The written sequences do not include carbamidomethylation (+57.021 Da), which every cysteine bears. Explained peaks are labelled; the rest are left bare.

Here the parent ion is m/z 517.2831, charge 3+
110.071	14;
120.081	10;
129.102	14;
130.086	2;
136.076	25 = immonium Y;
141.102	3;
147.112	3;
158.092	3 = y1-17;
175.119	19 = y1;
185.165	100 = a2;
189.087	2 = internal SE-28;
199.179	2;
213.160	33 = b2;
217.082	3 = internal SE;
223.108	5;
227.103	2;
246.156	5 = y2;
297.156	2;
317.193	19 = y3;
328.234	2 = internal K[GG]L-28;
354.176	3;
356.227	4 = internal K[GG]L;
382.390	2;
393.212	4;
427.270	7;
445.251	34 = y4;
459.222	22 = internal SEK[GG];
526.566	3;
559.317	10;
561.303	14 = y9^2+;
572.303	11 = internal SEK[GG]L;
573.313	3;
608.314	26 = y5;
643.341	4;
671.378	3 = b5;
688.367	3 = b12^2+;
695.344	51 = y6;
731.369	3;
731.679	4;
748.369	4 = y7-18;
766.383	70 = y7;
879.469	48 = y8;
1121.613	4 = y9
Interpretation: LVSEK[GG]LASYQAAR (99%)
Molecular formula: C67H112N20O22 | Calculated monoisotopic mass: 1548.8260 Da | Mass error: +0.9 ppm | Bond coverage: 10 of 12 | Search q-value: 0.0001 | Organism: Mus musculus | Stretches of unproven order: L1-V2, S3-E4

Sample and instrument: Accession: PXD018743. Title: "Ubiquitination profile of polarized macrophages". organism=Mus musculus. Recorded for this sample: material: macrophages; treatment: vehicle (PBS); extract: K-ε-GG ubiquitin remnant peptide enrichment. The digest was prepared with trypsin. Which instrument and fragmentation? Q Exactive and HCD.